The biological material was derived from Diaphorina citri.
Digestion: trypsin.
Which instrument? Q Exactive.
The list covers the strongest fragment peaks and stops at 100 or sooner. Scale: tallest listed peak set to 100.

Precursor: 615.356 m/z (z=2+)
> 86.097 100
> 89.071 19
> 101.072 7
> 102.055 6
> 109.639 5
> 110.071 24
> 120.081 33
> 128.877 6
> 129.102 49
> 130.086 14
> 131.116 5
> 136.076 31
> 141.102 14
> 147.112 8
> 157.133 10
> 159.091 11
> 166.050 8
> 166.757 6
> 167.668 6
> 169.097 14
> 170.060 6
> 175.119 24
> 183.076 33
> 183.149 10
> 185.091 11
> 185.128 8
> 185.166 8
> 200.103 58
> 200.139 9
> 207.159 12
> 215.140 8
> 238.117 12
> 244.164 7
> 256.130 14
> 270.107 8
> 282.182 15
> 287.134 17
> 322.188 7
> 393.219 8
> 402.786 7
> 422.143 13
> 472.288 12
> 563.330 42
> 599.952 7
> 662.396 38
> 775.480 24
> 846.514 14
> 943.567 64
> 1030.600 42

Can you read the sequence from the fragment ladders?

Precursor: m/z 615.356; charge: 2+; neutral mass: 1228.697 Da.

Series: y; read from: C-terminus; start: water plus a proton (19.018):
y1 175.119: +156.101 = R
y2 322.188: +147.069 = F
y3 393.219: +71.031 = A
y5 563.330: +170.111 = possibly A + V, or G + L/I
y6 662.396: +99.066 = V
y7 775.480: +113.084 = L/I
y8 846.514: +71.034 = A
y9 943.567: +97.053 = P
y10 1030.600: +87.033 = S
Intact peptide (MH+) less the final y ion: 199.10 = possibly A + Q

For the b series, read from the N-terminus and start from a proton (1.007):
b2 200.103: +199.096 = possibly A + Q
b3 287.134: +87.031 = S

That gives <199.096>SPALV<170.111>AFR; these steps do not settle the rest. I and L are not distinguished.

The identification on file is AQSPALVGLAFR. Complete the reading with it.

AQ weighs 199.096, for the gap of 199.096.
GL weighs 170.106, for the gap of 170.111.
Calculated mass 1228.693 Da; observed 1228.697 Da.

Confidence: high
Fragment annotation:
86.097  imm. L/I
943.567  y(9)
200.103  b(2)
563.330  y(5)
1030.600  y(10)
662.396  y(6)
183.076  b(2)-NH3
120.081  imm. F
775.480  y(7)
175.119  y(1)
287.134  b(3)
282.182  internal-PAL
169.097  internal-PA
141.102  internal-PA-CO
256.130  internal-SPA
846.514  y(8)
238.117  internal-SPA-H2O
472.288  y(9)++
185.091  internal-SP
157.133  internal-AL-CO
185.128  internal-AL
393.219  y(3)
270.107  b(3)-NH3
101.072  imm. Q
322.188  y(2)